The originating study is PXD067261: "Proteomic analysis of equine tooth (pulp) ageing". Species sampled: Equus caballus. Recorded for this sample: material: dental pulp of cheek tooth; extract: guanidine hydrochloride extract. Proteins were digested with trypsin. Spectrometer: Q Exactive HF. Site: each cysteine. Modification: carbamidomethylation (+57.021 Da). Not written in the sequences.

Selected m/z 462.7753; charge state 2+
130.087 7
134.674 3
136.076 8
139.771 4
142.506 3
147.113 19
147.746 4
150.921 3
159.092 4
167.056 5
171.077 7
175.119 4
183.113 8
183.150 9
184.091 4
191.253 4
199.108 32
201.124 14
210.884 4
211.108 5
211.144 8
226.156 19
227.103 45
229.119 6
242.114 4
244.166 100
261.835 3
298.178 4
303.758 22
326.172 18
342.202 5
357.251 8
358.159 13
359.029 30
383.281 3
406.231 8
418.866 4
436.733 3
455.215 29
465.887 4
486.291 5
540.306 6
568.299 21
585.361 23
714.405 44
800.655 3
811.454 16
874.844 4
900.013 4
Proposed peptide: LPEVELPK
Match probability: 99%
Alternatives: -
Formula: C43H73N9O13 | Calculated mass: 923.5328 Da | Precursor mass error: +3.5 ppm | Cleavages seen: 7 of 7 | Organism: Equus caballus | Observed mass: 923.536 Da | Order not fixed by the main ion series: none
Fragment annotation: 130.09 [y1-NH3], 147.11 [y1], 183.15 [a2], 199.11 [internal PE-CO], 201.12 [internal EV-CO], 211.11 [internal EV-H2O], 211.14 [b2], 226.16 [y2-H2O], 227.10 [internal PE], 229.12 [internal EV], 244.17 [y2], 326.17 [internal PEV], 342.20 [internal VEL], 357.25 [y3], 358.16 [internal EVE], 406.23 [y7(2+)], 455.22 [internal PEVE], 486.29 [y4], 540.31 [a5], 568.30 [b5], 585.36 [y5], 714.41 [y6], 811.45 [y7]